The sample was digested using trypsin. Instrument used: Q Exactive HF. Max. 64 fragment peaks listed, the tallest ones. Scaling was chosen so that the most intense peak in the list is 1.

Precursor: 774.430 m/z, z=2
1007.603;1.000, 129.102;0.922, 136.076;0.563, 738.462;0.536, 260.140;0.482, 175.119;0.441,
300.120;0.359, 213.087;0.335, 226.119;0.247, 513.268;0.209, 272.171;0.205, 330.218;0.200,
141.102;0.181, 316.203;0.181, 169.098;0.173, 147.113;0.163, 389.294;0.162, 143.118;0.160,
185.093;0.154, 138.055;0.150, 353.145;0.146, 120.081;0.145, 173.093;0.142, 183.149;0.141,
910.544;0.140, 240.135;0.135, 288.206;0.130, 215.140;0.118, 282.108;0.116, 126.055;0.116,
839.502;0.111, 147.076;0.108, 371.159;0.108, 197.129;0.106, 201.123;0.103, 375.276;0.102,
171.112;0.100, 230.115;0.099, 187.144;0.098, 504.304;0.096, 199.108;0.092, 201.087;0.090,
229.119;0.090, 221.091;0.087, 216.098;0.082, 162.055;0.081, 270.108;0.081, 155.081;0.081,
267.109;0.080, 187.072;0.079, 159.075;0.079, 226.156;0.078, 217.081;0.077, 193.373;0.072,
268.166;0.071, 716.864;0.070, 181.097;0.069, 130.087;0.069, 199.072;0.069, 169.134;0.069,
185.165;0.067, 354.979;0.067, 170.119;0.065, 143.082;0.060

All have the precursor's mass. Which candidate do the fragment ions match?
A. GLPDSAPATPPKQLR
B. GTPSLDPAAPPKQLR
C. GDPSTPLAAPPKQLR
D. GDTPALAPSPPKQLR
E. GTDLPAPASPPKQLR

A, GLPDSAPATPPKQLR. Matched b and y ions: 9 for A, 4 for B, 4 for C, 4 for D and 4 for E.

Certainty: very strong, 99%
Assigned peaks: 143.12 (a(2)), 171.11 (b(2)), 175.12 (y(1)), 240.14 (internal APA), 268.17 (b(3)), 282.11 (internal PDS-H2O), 288.21 (y(2)), 300.12 (internal PDS), 371.16 (internal PDSA), 504.30 (y(9)++), 738.46 (y(6)), 839.50 (y(7)), 910.54 (y(8)), 1007.60 (y(9))